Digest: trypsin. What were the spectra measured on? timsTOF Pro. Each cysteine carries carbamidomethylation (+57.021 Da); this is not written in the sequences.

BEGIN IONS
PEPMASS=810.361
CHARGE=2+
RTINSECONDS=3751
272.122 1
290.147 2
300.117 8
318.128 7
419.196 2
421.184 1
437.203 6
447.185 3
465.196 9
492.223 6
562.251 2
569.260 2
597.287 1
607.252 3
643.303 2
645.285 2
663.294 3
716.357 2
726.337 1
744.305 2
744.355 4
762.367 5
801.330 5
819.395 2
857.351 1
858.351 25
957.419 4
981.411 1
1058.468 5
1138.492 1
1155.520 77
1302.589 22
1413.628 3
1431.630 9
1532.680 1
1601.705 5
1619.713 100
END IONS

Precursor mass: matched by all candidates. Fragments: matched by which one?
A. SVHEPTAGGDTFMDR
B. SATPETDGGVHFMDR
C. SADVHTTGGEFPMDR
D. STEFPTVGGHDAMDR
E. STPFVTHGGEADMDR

D, peptide STEFPTVGGHDAMDR.

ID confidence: 99%
Peak assignments:
y_2: 290.15
y_3: 421.18
y_4: 492.22
y_5: 607.25
y_6: 744.31
y_7: 801.33
y_8: 858.35
y_9: 957.42
y_10: 1058.47
y_11: 1155.52
y_12: 1302.59
y_13: 1431.63
y_14: 1532.68
b_3: 318.13
b_4: 465.20
b_5: 562.25
b_6: 663.29
b_7: 762.37
b_8: 819.40
y_11-NH3: 1138.49
y_11-H2O++: 569.26
y_13-H2O: 1413.63
b_3-H2O: 300.12
b_4-H2O: 447.19
b_6-H2O: 645.29
b_7-H2O: 744.36
a_4: 437.20
precursor: 1619.71